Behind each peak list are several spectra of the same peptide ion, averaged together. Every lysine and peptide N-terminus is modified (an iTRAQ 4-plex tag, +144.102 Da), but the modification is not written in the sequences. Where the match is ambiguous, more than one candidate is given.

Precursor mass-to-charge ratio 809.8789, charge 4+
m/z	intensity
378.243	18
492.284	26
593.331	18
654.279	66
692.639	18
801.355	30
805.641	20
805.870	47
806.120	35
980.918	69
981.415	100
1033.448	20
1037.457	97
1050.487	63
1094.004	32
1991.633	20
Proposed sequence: SMQNYM(ox)HHLNVTNDDLINNDNTNSK (possible, 60%); alternatively SM(ox)QNYMHHLNVTNDDLINNDNTNSK (unlikely, 30%)
Positional isomers that this scan does not fully resolve.
Peak annotations, taking the likeliest candidate:
  378.243 y2+
  492.284 y3+
  593.331 y4+
  654.279 b15+++
  980.918 b15++
  981.415 b15++ iso1
  1033.448 y8-NH3+
  1037.457 b16++
  1050.487 y8+
  1094.004 b17++

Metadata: Taxonomy: Plasmodium falciparum. Precursors were fragmented using HCD.